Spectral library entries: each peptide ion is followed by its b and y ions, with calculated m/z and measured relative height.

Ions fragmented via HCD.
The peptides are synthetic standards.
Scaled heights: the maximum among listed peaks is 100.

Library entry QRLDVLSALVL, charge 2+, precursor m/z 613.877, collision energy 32
132.102 4 y1
231.170 21 y2
285.167 1 b2
306.677 1 b5(2+)
344.254 1 y3
363.219 4 b6(2+)
406.735 11 b7(2+)
442.253 11 b8(2+)
498.795 3 b9(2+)
513.278 5 b4
548.330 1 b10(2+)
612.346 9 b5
725.430 9 b6
812.462 9 b7
883.500 100 b8
996.584 84 b9
1095.652 5 b10

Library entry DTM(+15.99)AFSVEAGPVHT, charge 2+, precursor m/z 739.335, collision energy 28
120.066 1 y1
217.082 5 b2
257.124 30 y2
356.193 1 y3
364.117 58 b3
435.154 69 b4
453.246 27 y4
510.267 44 y5
581.304 38 y6
582.223 22 b5
631.298 8 y12(2+)
669.255 7 b6
710.347 49 y7
768.323 2 b7
809.415 32 y8
896.447 100 y9
968.403 2 b9
1043.516 54 y10
1114.553 35 y11
1261.588 3 y12

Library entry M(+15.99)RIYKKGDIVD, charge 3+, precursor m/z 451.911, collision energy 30
134.045 35 y1
233.113 8 y2
304.144 1 b2
417.228 2 b3
418.744 5 b6(2+)
447.255 3 b7(2+)
504.768 35 b8(2+)
561.310 100 b9(2+)
580.291 5 b4
610.845 26 b10(2+)
708.386 4 b5
836.481 2 b6

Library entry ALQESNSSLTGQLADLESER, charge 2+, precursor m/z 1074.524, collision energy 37
175.119 39 y1
185.128 24 b2
304.162 8 y2
313.187 26 b3
391.194 49 y3
442.230 10 b4
520.236 24 y4
633.320 100 y5
643.305 4 b6
730.337 5 b7
748.347 31 y6
817.369 1 b8
819.384 33 y7
930.453 1 b9
932.468 28 y8
1060.527 7 y9
1117.548 47 y10
1218.596 50 y11
1331.680 18 y12
1400.702 2 b14
1418.712 23 y13
1505.744 16 y14
1619.787 9 y15
1706.819 9 y16
1835.862 3 y17

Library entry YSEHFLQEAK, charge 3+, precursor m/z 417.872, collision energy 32
147.113 59 y1
218.150 83 y2
251.103 4 b2
259.106 3 b4(2+)
332.640 1 b5(2+)
347.193 22 y3
436.735 100 y7(2+)
475.251 25 y4
517.204 9 b4
544.772 38 y9(2+)
588.335 47 y5
664.273 7 b5
735.404 59 y6
777.357 4 b6
872.462 15 y7
905.415 1 b7

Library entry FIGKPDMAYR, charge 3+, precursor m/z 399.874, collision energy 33
175.119 13 y1
261.160 2 b2
272.168 1 b5(2+)
338.182 5 y2
376.673 26 y6(2+)
409.219 9 y3
440.721 3 y7(2+)
469.232 3 y8(2+)
525.774 1 y9(2+)
540.260 42 y4
655.287 21 y5
752.340 100 y6
880.435 1 y7
937.456 3 y8

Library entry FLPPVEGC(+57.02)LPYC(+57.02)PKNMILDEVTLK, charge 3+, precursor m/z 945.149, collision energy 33
147.113 100 y1
260.197 84 y2
261.160 50 b2
358.213 34 b3
361.245 91 y3
460.313 33 y4
589.356 29 y5
700.895 83 y12(2+)
817.467 56 y7
910.968 94 y15(2+)
930.551 46 y8
1140.557 56 y19(2+)
1175.634 58 y10
1238.618 50 y21(2+)
1287.626 77 b22(2+)
1400.782 71 y12

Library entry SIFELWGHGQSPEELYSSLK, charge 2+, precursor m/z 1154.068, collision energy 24
147.113 28 y1
434.261 33 y4
477.234 64 b4
590.318 25 b5
597.324 43 y5
710.408 52 y6
799.368 42 b14(2+)
833.419 39 b7
859.413 87 y15(2+)
937.441 30 b16(2+)
970.478 47 b8
980.957 53 b17(2+)
1027.500 35 b9
1054.010 32 y18(2+)
1065.546 82 y9
1152.578 67 y10
1155.558 83 b10
1242.590 56 b11
1337.658 90 y12
1474.717 54 y13
1531.739 100 y14
1717.818 31 y15

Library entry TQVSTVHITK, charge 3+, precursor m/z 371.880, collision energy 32
147.113 48 y1
230.114 90 b2
248.160 59 y2
249.655 31 y4(2+)
299.190 10 y5(2+)
329.182 10 b3
349.713 26 y6(2+)
361.245 52 y3
393.229 67 y7(2+)
442.764 10 y8(2+)
498.303 100 y4
597.372 57 y5
698.420 53 y6
785.452 99 y7

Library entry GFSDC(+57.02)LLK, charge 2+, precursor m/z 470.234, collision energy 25
147.113 13 y1
205.097 34 b2
260.197 8 y2
267.159 1 y4(2+)
292.129 3 b3
324.673 1 y5(2+)
368.189 5 y6(2+)
373.281 2 y3
407.156 1 b4
441.723 7 y7(2+)
533.312 8 y4
567.187 1 b5
648.339 12 y5
680.271 1 b6
735.371 100 y6
793.355 1 b7
882.439 1 y7

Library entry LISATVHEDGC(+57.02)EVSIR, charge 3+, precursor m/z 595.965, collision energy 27
175.119 1 y1
227.175 10 b2
314.207 1 b3
375.235 2 y3
474.303 2 y4
601.267 14 y10(2+)
603.346 1 y5
650.801 5 y11(2+)
701.325 5 y12(2+)
736.844 5 y13(2+)
763.377 1 y6
780.360 100 y14(2+)
820.398 3 y7
836.902 11 y15(2+)
935.425 4 y8
1064.468 6 y9
1201.527 7 y10
1300.595 1 y11

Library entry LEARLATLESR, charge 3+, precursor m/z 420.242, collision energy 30
175.119 8 y1
243.134 8 b2
262.151 16 y2
327.700 2 b6(2+)
378.224 1 b7(2+)
391.194 18 y3
470.272 3 b4
473.277 3 y8(2+)
504.278 11 y4
508.796 90 y9(2+)
573.317 100 y10(2+)
583.356 2 b5
605.325 9 y5
654.393 6 b6
676.362 4 y6
755.441 10 b7
789.446 2 y7

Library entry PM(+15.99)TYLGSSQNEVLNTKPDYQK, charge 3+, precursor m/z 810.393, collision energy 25
147.113 28 y1
245.095 95 b2
275.171 8 y2
346.143 34 b3
438.235 30 y3
440.232 4 y7(2+)
497.254 9 y8(2+)
509.206 35 b4
553.262 6 y4
553.796 21 y9(2+)
603.330 23 y10(2+)
622.291 46 b5
650.314 67 y5
667.851 5 y11(2+)
679.312 9 b6
724.873 9 y12(2+)
766.344 15 b7
778.409 27 y6
788.902 6 y13(2+)
832.418 13 y14(2+)
853.376 6 b8
875.934 19 y15(2+)
879.457 22 y7
904.445 100 y16(2+)
960.987 60 y17(2+)
981.435 8 b9
993.500 42 y8
996.473 17 b18(2+)
1042.518 29 y18(2+)
1093.042 83 y19(2+)
1106.584 41 y9
1142.034 5 b20(2+)
1166.560 10 y20(2+)
1205.652 15 y10
1224.520 17 b11
1323.589 11 b12
1436.673 7 b13
1448.738 7 y12

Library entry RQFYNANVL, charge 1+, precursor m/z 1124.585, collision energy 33
285.167 40 b2
432.235 29 b3
595.299 65 b4
709.342 96 b5
780.379 54 b6
894.422 100 b7
968.484 12 y8
993.490 90 b8